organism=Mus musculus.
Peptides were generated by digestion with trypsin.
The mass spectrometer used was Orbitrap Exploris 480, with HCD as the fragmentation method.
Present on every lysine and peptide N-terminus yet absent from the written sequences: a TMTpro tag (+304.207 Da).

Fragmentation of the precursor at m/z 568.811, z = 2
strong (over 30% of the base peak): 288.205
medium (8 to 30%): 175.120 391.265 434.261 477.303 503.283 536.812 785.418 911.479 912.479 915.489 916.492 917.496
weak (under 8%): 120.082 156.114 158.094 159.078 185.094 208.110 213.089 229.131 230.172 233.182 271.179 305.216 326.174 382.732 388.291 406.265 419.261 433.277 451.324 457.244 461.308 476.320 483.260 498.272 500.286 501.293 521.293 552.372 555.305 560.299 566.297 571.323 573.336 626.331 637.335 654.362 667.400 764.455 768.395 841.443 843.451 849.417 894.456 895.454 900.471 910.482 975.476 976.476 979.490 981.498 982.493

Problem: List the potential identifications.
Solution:
1. NM(+15.99)APDLR (very likely, 95%)

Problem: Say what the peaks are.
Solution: 175.120 = y(1) +R, 288.205 = y(2) +L, 500.286 = y(4) +PD, 571.323 = y(5) +A, 419.261 = b(1) +N, 566.297 = b(2) +M(+15.99), 637.335 = b(3) +A, 849.417 = b(5) +PD, 158.094 = y(1)-NH3, 271.179 = y(2)-NH3, 483.260 = y(4)-NH3, 654.362 = y(6)-CH4SO, 573.336 = b(3)-CH4SO, 785.418 = b(5)-CH4SO, 391.265 = a(1), 536.812 = prec-CH4SO++, 560.299 = prec-NH3++, 326.174 = PDL internal, 305.216 = intact tag

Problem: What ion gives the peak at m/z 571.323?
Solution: The ion y(5) gives the peak at m/z 571.323; it corresponds to the last 5 residues (APDLR), charge 1+.

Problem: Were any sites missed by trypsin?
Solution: Missed sites: 0.

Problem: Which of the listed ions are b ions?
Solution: b1, b2, b3 and b5.